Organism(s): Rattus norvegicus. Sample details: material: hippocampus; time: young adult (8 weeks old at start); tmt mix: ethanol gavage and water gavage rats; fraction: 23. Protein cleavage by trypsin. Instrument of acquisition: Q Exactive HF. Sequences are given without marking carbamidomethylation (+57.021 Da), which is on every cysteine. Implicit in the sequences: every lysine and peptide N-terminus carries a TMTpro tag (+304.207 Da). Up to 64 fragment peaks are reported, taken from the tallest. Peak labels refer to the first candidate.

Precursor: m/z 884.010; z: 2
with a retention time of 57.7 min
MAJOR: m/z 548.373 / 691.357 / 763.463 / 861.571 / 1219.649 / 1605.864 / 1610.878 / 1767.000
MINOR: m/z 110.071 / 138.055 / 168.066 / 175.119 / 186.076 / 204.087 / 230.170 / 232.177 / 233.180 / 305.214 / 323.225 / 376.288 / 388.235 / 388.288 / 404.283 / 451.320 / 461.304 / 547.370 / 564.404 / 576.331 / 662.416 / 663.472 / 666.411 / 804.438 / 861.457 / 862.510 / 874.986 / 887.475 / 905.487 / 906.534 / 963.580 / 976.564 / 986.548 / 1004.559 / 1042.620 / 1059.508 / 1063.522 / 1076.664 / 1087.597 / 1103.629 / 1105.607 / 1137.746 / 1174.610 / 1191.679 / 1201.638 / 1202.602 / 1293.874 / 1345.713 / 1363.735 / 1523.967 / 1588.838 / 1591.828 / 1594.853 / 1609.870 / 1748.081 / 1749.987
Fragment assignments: y1 +K (451.320); y2 +P (548.373); y3 +N (662.416); y4 +T (763.463); y6 +TV (963.580); y7 +L (1076.664); y10 +GDD (1363.735); b1 +V (404.283); b2 +G (461.304); b3 +D (576.331); b4 +D (691.357); b5 +L (804.438); b6 +T (905.487); b7 +V (1004.559); b8 +T (1105.607); b9 +N (1219.649); b6-H2O (887.475); b7-H2O (986.548); b8-H2O (1087.597); b9-H2O (1201.638); a1 (376.288); a7 (976.564); cleaved tag (305.214)
Possible sequences:
1) VGDDLTVTNPK (99%)
Monoisotopic mass: 1766.0071 Da
Share of listed intensity explained: 51%
Bond coverage: 10 of 10
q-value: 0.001
Cleavage: one end was not made by the enzyme
Order taken from the database: none